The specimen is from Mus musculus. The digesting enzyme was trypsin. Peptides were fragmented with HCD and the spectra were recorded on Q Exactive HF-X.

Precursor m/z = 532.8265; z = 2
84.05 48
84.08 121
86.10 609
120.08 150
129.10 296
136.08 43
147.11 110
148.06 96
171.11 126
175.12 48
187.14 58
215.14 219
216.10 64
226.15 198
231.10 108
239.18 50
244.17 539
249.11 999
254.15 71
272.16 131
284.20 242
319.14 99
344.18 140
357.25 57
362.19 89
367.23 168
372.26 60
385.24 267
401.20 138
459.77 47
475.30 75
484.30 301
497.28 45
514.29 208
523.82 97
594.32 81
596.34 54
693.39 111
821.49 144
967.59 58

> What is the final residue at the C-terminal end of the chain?
K = lysine.

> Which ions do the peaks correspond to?
y1 at 147.11; y2 at 244.17; y3 at 372.26; y9 at 967.59; y9++ at 484.30; b6 at 594.32; b7 at 693.39; b8 at 821.49; b9++ at 459.77; y1-H2O at 129.10; y2-H2O at 226.15; y5-NH3++ at 284.20; y9-H2O++ at 475.30; p-H2O++ at 523.82; int PGTQLV at 596.34; Imm-Q-NH3 at 84.05; Imm-K-NH3 at 84.08; Imm-L/I at 86.10

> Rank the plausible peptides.
PPGTQLVKPK, 0.99

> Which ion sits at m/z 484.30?
mz=484.30; ion=y9++; description=the last 9 residues (PGTQLVKPK), charge 2+